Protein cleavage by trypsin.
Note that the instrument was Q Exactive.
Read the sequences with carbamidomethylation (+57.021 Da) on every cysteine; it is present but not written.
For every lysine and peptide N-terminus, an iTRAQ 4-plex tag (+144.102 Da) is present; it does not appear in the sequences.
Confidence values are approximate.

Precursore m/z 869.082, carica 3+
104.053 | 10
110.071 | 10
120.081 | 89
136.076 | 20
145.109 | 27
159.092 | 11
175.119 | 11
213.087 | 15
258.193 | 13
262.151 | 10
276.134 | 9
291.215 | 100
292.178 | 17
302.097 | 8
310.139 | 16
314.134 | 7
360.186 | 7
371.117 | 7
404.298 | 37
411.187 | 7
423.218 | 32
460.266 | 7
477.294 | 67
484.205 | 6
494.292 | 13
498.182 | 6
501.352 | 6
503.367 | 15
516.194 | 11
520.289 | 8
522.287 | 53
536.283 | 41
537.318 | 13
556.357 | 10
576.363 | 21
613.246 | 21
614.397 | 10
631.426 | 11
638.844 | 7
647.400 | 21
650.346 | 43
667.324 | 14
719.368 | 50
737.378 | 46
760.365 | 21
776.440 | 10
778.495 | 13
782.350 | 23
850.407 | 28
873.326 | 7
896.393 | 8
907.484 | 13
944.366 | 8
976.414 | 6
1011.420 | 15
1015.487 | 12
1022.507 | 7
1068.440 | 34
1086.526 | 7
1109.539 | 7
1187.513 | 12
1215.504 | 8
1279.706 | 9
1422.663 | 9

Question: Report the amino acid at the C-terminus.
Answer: It is lysine (K).

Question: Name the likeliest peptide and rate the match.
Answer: FMVQSMFAPPDTSDMEAVWK - confident, 99%

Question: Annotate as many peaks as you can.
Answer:
m/z 104.053: imm. M
m/z 120.081: imm. F
m/z 145.109: cleaved tag
m/z 159.092: imm. W
m/z 213.087: int PD
m/z 291.215: y1
m/z 292.178: b1
m/z 310.139: int PPD
m/z 314.134: int PDT
m/z 411.187: int PPDT
m/z 423.218: b2
m/z 460.266: y2-NH3
m/z 477.294: y2
m/z 494.292: a3
m/z 516.194: int PDTSD
m/z 522.287: b3
m/z 576.363: y3
m/z 613.246: int PPDTSD
m/z 647.400: y4
m/z 650.346: b4
m/z 719.368: b5-H2O
m/z 737.378: b5
m/z 760.365: y12++
m/z 776.440: y5
m/z 850.407: b6-H2O
m/z 907.484: y6
m/z 1015.487: b7
m/z 1022.507: y7
m/z 1086.526: b8
m/z 1109.539: y8
m/z 1422.663: y11

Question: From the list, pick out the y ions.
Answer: y1, y2, y3, y4, y5, y6, y7, y8, y11 and y12.